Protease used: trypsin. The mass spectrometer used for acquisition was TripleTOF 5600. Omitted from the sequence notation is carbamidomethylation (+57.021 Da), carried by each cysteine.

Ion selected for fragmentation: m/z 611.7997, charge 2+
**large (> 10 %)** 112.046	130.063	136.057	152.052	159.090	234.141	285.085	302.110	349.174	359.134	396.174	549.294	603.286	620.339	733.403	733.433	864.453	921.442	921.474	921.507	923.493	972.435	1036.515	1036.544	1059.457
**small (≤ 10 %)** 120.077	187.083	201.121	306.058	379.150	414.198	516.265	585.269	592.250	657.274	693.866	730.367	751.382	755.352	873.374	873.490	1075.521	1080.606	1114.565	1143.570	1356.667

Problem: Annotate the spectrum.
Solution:
159.090	imm. W
234.141	y(2)
302.110	b(2)
349.174	y(3)
359.134	b(3)
549.294	y(5)
603.286	p-NH3++
733.403	y(7)
864.453	y(8)
921.474	y(9)
1036.515	y(10)

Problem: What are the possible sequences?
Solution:
  WDGMLASLDSK - very strong, 99%